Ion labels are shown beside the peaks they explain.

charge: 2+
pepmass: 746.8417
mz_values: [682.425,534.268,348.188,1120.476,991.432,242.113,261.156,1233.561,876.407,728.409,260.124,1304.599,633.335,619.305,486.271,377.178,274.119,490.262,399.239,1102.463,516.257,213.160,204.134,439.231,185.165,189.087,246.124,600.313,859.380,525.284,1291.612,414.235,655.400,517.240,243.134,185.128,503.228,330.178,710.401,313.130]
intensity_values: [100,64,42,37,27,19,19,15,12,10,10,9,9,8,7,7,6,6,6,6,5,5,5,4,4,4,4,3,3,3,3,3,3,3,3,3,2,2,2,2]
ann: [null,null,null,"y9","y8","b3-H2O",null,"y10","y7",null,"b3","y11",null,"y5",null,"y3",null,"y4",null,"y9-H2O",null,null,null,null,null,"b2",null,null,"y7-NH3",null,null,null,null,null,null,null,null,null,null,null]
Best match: TSALEDQEEISDR
Certainty: 0.99
Close rivals: n/a
PTMs: none; Molecular formula: C59H97N17O28; Precursor mass error: -0.0 ppm; Intensity explained: 34%; Organism: Saccharomyces cerevisiae; Measured neutral mass: 1491.669 Da; Order taken from the database: T1-S2, Q7-E8, S11-R13

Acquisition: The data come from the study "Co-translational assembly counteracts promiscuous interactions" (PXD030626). organism=Saccharomyces cerevisiae. Sample details: material: affinity pull-down eluate. The protease here was trypsin. The data come from Orbitrap Fusion Lumos. Fragments with a clear isotope pattern were recalculated as singly charged ions.